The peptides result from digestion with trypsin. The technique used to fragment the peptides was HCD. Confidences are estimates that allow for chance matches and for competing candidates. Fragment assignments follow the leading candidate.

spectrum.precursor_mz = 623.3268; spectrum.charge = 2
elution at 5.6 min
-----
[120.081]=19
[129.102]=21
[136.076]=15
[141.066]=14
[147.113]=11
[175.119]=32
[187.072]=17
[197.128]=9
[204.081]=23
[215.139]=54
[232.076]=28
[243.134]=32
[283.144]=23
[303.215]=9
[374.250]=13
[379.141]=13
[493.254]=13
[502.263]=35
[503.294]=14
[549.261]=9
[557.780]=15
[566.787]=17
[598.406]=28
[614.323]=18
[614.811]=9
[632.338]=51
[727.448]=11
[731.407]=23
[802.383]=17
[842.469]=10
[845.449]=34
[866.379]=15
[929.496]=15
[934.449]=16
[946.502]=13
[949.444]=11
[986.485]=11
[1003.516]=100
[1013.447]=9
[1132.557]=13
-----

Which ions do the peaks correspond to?
y1 (175.119), internal EG (187.072), a2 (215.139), b2 (243.134), y2 (303.215), y3 (374.250), y9-H2O²⁺ (493.254), y9²⁺ (502.263), y4 (503.294), y10-H2O²⁺ (557.780), y10²⁺ (566.787), b6 (614.323), p-NH3²⁺ (614.811), y5 (632.338), y6 (731.407), y7 (845.449), y8 (946.502), y9-NH3 (986.485), y9 (1003.516), y10 (1132.557)

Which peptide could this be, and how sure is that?
1. LEGTNVEEAKR: firm

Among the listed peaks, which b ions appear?
b2 and b6.